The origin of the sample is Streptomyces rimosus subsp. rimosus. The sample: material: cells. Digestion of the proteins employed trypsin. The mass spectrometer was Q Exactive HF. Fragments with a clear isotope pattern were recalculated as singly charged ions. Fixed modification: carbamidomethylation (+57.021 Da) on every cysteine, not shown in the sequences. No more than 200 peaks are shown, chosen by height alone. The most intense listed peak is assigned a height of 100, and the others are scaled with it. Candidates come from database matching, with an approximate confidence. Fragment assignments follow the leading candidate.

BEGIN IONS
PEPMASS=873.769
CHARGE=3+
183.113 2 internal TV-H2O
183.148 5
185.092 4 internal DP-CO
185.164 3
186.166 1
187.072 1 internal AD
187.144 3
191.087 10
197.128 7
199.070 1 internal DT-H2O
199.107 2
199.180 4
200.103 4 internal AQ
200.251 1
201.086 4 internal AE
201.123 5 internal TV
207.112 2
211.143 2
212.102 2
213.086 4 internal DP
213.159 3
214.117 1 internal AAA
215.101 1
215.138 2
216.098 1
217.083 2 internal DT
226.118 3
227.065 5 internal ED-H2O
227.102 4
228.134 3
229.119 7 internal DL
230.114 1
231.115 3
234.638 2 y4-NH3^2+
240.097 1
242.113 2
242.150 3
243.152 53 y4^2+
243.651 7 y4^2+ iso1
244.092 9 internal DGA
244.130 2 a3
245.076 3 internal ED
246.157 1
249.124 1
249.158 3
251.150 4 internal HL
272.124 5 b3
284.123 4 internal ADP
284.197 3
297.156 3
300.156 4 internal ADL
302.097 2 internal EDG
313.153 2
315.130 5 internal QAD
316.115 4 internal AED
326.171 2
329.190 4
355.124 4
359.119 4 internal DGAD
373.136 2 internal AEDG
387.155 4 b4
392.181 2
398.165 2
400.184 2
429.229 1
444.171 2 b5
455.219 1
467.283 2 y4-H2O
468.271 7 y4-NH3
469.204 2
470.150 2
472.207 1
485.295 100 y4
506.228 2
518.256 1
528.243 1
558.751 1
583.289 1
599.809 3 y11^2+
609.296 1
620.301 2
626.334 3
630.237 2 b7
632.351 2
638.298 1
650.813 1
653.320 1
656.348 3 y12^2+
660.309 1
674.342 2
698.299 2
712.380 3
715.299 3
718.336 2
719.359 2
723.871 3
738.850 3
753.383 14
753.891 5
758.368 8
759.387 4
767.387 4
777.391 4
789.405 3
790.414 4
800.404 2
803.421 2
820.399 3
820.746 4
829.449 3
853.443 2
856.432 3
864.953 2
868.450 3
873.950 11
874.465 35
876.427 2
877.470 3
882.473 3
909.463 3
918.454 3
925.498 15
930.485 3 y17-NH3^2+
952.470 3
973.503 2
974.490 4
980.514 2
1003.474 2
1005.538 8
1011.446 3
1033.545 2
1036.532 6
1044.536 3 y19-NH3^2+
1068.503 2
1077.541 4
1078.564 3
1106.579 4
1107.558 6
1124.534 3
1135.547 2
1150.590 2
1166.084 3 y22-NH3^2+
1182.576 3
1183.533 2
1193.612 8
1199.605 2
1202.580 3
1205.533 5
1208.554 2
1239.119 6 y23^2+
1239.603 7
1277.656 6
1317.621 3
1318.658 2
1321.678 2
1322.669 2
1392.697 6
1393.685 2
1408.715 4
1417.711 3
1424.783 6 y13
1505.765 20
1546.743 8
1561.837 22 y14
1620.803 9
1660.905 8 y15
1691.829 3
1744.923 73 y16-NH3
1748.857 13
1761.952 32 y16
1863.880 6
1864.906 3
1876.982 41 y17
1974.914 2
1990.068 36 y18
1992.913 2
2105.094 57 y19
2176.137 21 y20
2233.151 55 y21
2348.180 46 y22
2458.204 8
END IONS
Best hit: AAEDGADLDTVHLLWAAAQADPGRR - very strong, 99%
Mods: none
Elemental formula: C112H175N35O38
Theoretical neutral mass: 2618.2837 Da
Share of listed intensity explained: 59%
Bond coverage: 14 of 24
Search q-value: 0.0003
Species: Streptomyces rimosus
Order not fixed by the main ion series: W15-D21, P22-R25